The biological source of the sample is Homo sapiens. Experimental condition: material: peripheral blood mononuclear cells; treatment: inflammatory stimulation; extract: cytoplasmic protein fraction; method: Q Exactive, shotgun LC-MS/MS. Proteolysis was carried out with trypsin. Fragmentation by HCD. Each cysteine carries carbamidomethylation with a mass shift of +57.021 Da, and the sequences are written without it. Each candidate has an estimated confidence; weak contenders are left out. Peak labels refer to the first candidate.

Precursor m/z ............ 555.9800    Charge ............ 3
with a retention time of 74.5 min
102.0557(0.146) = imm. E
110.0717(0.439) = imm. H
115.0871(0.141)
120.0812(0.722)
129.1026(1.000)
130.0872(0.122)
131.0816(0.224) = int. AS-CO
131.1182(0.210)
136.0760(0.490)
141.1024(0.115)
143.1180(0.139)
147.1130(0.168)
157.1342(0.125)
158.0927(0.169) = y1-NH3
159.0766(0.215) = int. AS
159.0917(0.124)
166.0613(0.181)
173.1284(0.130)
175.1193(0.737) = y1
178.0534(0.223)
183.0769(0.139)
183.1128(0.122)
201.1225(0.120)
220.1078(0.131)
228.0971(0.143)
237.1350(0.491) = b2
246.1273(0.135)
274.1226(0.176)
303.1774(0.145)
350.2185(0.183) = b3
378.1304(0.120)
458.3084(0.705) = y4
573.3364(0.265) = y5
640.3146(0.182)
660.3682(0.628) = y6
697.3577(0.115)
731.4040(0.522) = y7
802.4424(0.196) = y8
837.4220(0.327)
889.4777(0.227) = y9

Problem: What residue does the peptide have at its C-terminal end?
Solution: It is arginine (R).

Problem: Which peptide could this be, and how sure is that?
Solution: VHLKEVASAASDGLLR (0.99)

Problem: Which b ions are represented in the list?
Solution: b2 and b3.